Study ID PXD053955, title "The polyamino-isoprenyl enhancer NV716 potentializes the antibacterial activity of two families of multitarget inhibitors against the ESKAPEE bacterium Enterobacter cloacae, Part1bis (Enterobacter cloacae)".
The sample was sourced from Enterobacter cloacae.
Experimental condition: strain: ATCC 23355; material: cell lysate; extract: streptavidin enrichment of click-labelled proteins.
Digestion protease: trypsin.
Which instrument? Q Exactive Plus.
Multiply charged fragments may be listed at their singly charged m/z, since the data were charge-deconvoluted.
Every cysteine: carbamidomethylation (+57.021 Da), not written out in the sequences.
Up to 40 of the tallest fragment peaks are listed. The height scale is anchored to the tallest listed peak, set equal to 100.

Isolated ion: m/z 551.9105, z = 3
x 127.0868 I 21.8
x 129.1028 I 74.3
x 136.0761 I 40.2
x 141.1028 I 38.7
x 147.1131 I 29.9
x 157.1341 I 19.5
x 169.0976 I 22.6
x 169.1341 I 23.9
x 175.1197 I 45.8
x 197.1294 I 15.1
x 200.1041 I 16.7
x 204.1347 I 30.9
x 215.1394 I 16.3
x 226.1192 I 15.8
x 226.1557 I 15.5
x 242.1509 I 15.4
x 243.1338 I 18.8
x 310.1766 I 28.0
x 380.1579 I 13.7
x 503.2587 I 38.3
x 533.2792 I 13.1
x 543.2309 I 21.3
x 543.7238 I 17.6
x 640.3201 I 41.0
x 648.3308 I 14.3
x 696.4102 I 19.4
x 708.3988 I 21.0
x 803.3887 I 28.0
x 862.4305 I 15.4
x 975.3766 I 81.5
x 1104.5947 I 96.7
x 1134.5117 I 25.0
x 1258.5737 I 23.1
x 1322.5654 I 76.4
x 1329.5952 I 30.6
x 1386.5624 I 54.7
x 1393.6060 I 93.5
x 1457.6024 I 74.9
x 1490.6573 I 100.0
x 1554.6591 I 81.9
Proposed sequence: VPAGMTM[+15.9949]M[+15.9949]YHAQER
Certainty: low, 45%
Could also be: VPAGM[+15.9949]TMM[+15.9949]YHAQER - very low, 30%; VPAGM[+15.9949]TM[+15.9949]MYHAQER - very low, 25%
The site of the modification is ambiguous.
Matched peaks (best match): 1490.6573: y13-CH4SO | 1393.6060: y12-CH4SO | 1554.6591: y13 | 1322.5654: y11-CH4SO | 1457.6024: y12 | 1386.5624: y11 | 175.1197: y1 | 640.3201: y5 | 136.0761: Imm-Y | 503.2587: y4 | 803.3887: y6 | 1134.5117: y9-CH4SO | 169.1341: a2 | 226.1192: internal-PAG | 197.1294: b2